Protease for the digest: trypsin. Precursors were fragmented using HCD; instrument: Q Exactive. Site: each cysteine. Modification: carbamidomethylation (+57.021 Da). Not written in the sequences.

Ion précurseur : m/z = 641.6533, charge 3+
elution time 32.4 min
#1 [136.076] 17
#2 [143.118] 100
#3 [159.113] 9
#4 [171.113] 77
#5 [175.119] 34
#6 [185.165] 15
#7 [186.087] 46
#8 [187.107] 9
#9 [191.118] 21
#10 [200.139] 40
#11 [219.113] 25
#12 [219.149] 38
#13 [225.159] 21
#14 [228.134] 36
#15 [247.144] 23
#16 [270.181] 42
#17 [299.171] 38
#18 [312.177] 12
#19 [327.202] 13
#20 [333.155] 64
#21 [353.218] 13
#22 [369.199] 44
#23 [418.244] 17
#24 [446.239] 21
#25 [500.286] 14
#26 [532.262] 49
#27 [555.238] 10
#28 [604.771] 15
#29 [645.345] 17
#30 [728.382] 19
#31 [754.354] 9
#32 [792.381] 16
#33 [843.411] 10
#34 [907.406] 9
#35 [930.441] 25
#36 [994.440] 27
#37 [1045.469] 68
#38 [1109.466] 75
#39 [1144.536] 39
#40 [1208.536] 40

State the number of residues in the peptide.
The peptide is 17 residues long.

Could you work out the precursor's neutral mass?
The neutral mass is 1921.938 Da, from (m/z − 1.00728) × 3.

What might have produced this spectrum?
{"GLVFANLVDSDM[Oxidation]IYGHR": "confident"}

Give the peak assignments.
{"imm Y": 136.076, "a2+": 143.118, "b2+": 171.113, "y1+": 175.119, "internal AN": 186.087, "internal FA-CO": 191.118, "internal NL-CO": 200.139, "internal FA": 219.113, "internal VF-CO": 219.149, "internal NL": 228.134, "internal VF": 247.144, "b3+": 270.181, "internal ANL": 299.171, "y2+": 312.177, "internal NLV": 327.202, "internal FAN": 333.155, "y3+": 369.199, "internal FANL": 446.239, "y4+": 532.262, "y9++": 555.238, "y10++": 604.771, "y5+": 645.345, "y6-CH4SO+": 728.382, "y6+": 792.381, "y7-CH4SO+": 843.411, "y7+": 907.406, "y8-CH4SO+": 930.441, "y8+": 994.440, "y9-CH4SO+": 1045.469, "y9+": 1109.466, "y10-CH4SO+": 1144.536, "y10+": 1208.536}

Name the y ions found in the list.
y1, y2, y3, y4, y5, y6, y7, y8, y9 and y10.

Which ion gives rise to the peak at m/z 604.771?
For m/z 604.771, the assignment is y10++: the last 10 residues (VDSDMIYGHR), charge 2+.

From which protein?
Phosphopentomutase (deoB, B5Y8P0, Coprothermobacter proteolyticus), residues 275 to 291.